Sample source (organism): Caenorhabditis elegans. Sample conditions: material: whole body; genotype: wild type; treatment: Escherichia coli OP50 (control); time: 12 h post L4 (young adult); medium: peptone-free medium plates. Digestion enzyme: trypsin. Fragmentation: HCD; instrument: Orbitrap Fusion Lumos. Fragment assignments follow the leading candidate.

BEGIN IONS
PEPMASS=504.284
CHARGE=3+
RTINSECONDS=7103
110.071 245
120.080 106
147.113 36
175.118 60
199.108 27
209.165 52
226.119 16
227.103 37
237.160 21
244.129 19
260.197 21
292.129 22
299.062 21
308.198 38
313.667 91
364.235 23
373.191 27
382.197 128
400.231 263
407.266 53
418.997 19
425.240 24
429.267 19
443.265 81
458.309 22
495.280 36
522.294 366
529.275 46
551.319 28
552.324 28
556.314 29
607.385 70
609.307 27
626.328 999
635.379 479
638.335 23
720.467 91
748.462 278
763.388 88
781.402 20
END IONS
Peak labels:
mz,ion
110.071,imm. H
175.118,y1
199.108,internal-PE-28
209.165,a2
226.119,internal-PQ
227.103,internal-PE
237.160,b2
308.198,b3
313.667,y5(2+)
364.235,internal-LLH
373.191,y6-18(2+)
382.197,y6(2+)
400.231,y3
407.266,b4
443.265,b8(2+)
495.280,y8(2+)
522.294,b5
529.275,y4
556.314,b10(2+)
607.385,a6
609.307,y5-17
626.328,y5
635.379,b6
720.467,a7
748.462,b7
763.388,y6
Best candidate: [+26.0157]-PLAVDLLHPEPQR
Confidence in the match: good
Runners-up: none
Share of listed intensity explained: 90% | Cleavages seen: 10 of 12 | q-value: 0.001 | Protein: Small ribosomal subunit protein eS27 (rps-27, Q9TXP0) | Organism: Caenorhabditis elegans | Neutral mass: 1509.830 Da